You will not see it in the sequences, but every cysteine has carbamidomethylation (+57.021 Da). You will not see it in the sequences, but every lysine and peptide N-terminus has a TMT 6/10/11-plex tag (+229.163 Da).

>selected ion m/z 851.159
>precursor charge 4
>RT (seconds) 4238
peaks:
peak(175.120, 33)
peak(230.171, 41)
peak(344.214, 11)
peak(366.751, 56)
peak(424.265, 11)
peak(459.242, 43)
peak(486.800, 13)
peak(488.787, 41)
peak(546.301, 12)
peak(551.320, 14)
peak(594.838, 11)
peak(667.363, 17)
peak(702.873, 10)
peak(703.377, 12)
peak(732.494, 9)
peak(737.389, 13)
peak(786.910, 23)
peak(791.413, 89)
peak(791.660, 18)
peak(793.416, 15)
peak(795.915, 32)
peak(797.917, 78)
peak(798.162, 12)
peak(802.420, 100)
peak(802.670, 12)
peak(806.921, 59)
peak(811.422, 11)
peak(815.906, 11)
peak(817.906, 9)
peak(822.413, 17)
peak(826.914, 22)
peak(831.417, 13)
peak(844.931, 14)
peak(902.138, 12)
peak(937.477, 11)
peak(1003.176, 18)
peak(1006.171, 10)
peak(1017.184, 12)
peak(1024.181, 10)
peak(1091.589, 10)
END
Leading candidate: NDGVKESSES[Phospho]TNTT[Phospho]IEDEDTKVR (30%); alternatively NDGVKESSES[Phospho]TNT[Phospho]TIEDEDTKVR (25%); alternatively NDGVKESSEST[Phospho]NTT[Phospho]IEDEDTKVR (10%); alternatively NDGVKESSEST[Phospho]NT[Phospho]TIEDEDTKVR (5%)
Fragment assignments for the leading candidate:
- y1+, 175.12
- whole tag, 230.17
- b1+, 344.21
- y4++, 366.75
- y5++, 424.27
- b2+, 459.24
- b5++, 486.80
- y6++, 488.79
- y7++, 546.30
- b6++, 551.32
- b7++, 594.84
- y9++, 667.36
- b9++, 702.87
- b9++ 13C, 703.38
- y4+, 732.49
- b10-H3PO4++, 737.39
- b12-H3PO4++, 844.93
- y7+, 1091.59

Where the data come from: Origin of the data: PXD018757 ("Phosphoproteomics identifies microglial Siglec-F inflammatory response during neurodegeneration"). The sample comes from Mus musculus. Sample conditions: method: TMT labelled, phosphopeptide enrichment, LC-MS/MS. Proteins were proteolysed with trypsin. Frag. method: HCD.